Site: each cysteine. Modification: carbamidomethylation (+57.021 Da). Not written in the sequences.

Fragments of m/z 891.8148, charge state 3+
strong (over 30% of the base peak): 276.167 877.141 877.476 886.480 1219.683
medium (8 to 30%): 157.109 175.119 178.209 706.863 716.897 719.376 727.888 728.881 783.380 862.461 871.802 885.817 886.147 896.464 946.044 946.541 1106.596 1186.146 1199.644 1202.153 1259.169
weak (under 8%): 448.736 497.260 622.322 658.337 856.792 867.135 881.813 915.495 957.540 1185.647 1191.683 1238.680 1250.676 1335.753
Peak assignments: none made
Proposed sequence: none found
Measured neutral mass: 2672.423 Da

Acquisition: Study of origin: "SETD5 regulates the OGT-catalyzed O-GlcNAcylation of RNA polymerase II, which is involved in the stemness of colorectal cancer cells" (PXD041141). The biological material was derived from Homo sapiens. The study asks how SETD5 drives stemness of colorectal cancer cells and whether it mediates OGT-catalyzed O-GlcNAcylation of RNA polymerase II. For mass spectrometry, Flag-tagged SETD5 was expressed in HEK293T cells together with OGT under OGA inhibitor (Thiamet-G) treatment, immunoprecipitated, and gel-digested to map its O-GlcNAcylation sites. Experimental condition: material: cells; genotype: overexpression of Flag-tagged SETD5 and OGT; treatment: Thiamet-G (OGA inhibitor); extract: anti-FLAG immunoprecipitation, SETD5 gel band in-gel tryptic digest. Cleaved with trypsin. Recorded with HCD fragmentation (instrument: Orbitrap Fusion Lumos).